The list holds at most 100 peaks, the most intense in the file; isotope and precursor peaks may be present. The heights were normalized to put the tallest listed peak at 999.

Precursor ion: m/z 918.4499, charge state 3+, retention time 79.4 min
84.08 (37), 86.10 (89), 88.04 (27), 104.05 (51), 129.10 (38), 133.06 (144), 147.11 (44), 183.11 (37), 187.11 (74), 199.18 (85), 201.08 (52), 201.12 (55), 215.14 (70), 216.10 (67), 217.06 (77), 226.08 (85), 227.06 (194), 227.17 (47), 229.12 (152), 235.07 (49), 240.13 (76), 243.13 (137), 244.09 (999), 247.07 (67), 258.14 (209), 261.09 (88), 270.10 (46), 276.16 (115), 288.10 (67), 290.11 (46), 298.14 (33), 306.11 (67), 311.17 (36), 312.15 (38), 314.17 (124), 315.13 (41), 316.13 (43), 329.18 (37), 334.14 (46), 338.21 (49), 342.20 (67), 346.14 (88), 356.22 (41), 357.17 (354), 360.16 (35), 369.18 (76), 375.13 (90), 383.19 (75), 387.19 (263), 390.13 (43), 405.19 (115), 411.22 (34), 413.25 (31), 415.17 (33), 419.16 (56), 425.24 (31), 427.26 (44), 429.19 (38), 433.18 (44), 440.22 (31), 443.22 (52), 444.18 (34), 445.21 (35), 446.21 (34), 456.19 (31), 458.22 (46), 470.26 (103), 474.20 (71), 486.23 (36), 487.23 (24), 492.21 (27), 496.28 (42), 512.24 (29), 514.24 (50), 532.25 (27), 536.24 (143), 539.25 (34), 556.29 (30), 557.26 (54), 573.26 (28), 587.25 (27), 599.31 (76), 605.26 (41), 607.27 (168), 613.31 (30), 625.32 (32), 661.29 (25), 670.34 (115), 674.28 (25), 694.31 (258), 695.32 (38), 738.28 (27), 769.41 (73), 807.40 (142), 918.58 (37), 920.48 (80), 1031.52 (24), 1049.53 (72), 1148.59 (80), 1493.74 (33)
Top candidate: DQIIEAVSAM[+15.9949]SVMDVVELISAMEEK
Confidence: 0.65
Alternative assignments: DQIIEAVSAMSVM[+15.9949]DVVELISAMEEK (prob. 0.35)
Localization is not certain.
Annotated peaks, assuming the first:
m/z 147.11: y1
m/z 276.16: y2
m/z 405.19: y3
m/z 536.24: y4
m/z 607.27: y5
m/z 694.31: y6
m/z 807.40: y7
m/z 920.48: y8
m/z 1049.53: y9
m/z 1148.59: y10
m/z 1493.74: y13
m/z 244.09: b2
m/z 357.17: b3
m/z 470.26: b4
m/z 599.31: b5
m/z 670.34: b6
m/z 769.41: b7
m/z 129.10: y1-H2O
m/z 258.14: y2-H2O
m/z 387.19: y3-H2O
m/z 1031.52: y9-H2O
m/z 226.08: b2-H2O
m/z 227.06: b2-NH3
m/z 88.04: a1
m/z 216.10: a2
m/z 329.18: a3
m/z 183.11: internal-IS-H2O
m/z 187.11: internal-VS
m/z 199.18: internal-II-CO
m/z 201.12: internal-IS
m/z 215.14: internal-IE-CO
m/z 217.06: internal-M[+15.9949]S-H2O
m/z 227.17: internal-II
m/z 229.12: internal-VE
m/z 235.07: internal-M[+15.9949]S
m/z 243.13: internal-IE
m/z 247.07: internal-MD
m/z 261.09: internal-ME
m/z 288.10: internal-SAM[+15.9949]-H2O
m/z 290.11: internal-SAM
m/z 306.11: internal-SAM[+15.9949]
m/z 314.17: internal-IEA
m/z 334.14: internal-M[+15.9949]SV
m/z 338.21: internal-IIE-H2O
m/z 342.20: internal-VEL
m/z 346.14: internal-VMD
m/z 356.22: internal-IIE
m/z 390.13: internal-MEE
m/z 419.16: internal-SAME
m/z 427.26: internal-IIEA
m/z 433.18: internal-SVMD
m/z 443.22: internal-DVVE
m/z 445.21: internal-VMDV
m/z 84.08: immonium K-NH3
m/z 86.10: immonium L/I
m/z 104.05: immonium M
m/z 695.32: y6 M+1

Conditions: Digestion enzyme: trypsin.